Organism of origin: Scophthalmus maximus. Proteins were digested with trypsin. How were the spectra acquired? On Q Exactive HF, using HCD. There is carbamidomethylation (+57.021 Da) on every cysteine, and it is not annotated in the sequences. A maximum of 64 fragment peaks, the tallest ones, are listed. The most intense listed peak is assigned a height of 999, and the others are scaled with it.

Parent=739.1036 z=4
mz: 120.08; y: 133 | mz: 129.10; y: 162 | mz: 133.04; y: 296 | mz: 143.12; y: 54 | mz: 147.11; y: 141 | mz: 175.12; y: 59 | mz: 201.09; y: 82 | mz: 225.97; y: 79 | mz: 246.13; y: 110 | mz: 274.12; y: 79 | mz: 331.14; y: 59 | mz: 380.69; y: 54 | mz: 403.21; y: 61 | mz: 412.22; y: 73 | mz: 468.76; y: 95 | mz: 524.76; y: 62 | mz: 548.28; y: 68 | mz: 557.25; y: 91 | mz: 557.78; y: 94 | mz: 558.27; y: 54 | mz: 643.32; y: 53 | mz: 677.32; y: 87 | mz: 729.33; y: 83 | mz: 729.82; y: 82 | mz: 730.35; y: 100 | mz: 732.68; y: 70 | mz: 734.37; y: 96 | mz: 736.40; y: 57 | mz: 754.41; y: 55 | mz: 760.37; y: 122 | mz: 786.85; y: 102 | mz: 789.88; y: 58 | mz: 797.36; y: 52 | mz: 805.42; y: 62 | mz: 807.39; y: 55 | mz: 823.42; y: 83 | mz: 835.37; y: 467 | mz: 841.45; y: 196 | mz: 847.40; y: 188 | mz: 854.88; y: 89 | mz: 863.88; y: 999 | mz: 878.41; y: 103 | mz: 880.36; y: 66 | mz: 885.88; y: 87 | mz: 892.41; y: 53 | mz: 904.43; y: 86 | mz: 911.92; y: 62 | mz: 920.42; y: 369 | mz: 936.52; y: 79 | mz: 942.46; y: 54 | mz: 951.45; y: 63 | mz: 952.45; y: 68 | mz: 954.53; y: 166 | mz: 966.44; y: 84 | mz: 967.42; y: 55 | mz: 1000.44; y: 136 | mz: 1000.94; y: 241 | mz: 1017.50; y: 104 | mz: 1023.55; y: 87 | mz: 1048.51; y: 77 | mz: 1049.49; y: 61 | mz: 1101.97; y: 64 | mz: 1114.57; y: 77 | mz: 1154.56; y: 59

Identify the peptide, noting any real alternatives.
ETGKPVAASLCIGPDGDMHGISPGECAVK, probability 0.99

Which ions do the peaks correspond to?
129.10 is y1-18, 133.04 is imm(C(cam)), 147.11 is y1, 246.13 is LC-28 internal, 274.12 is LC internal, 331.14 is CIG internal, 380.69 is y7^2, 412.22 is b9-18^2, 468.76 is b10-18^2, 557.25 is y16^3, 557.78 is b11^2, 643.32 is y12^2, 729.33 is y14^2, 736.40 is b8-18, 754.41 is b8, 760.37 is y7, 786.85 is y15^2, 823.42 is b9-18, 835.37 is y16^2, 841.45 is b9, 847.40 is y8, 854.88 is y17-18^2, 863.88 is y17^2, 911.92 is y18-17^2, 920.42 is y18^2, 936.52 is b10-18, 942.46 is y9-18, 954.53 is b10, 1000.44 is y19^2, 1000.94 is y19^2 13C, 1017.50 is y10, 1114.57 is b11, 1154.56 is y11

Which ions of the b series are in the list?
b8, b9, b10 and b11.